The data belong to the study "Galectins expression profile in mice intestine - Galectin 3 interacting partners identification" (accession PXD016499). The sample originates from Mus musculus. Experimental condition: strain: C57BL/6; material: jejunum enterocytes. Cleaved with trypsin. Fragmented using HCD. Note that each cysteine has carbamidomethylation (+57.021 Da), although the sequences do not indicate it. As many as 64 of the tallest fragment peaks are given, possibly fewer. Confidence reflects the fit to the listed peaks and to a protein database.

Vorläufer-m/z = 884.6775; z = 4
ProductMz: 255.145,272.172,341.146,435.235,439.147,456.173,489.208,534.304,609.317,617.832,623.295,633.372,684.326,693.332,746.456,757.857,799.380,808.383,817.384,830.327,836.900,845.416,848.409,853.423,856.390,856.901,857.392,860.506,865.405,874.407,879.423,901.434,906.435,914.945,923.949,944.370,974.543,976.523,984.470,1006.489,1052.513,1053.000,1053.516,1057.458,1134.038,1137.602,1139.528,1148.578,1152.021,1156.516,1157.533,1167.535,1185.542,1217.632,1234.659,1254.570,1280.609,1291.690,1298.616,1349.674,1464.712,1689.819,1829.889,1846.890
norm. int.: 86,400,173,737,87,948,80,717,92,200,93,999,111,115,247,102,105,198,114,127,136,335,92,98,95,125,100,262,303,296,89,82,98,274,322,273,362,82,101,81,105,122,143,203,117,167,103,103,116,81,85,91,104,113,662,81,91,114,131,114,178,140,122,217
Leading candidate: [+42.0106]-LGCHLKDFGDLSFTNVPQDDPYNNLVVYPR, 0.75
Ion assignments: y5 633.372, PQDD internal 456.173, y3 435.235, y4 534.304, y10 1234.659, y2 272.172, y8 974.543, y14^2 845.416, b16^2 923.949, b15-H2O^2 865.405, b15^2 874.407, b16-H2O^2 914.945, y7 860.506, y6 746.456, b16 1846.890, y10^2 617.832, b14-H2O^2 808.383, y12 1464.712, PQD internal 341.146, y9 1137.602, y14 1689.819, y14-NH3^2 836.900, b11 1298.616, b12^2 693.332, y11 1349.674, b14^2 817.384, y10-NH3 1217.632, b12-H2O^2 684.326, b9-H2O 1052.513, b10 1185.542, b13-H2O^2 757.857, b5 623.295, b7-H2O 848.409, y10-NH3^2 609.317, b11-H2O 1280.609, b10-H2O 1167.535, y2-NH3 255.145, PYNN internal 489.208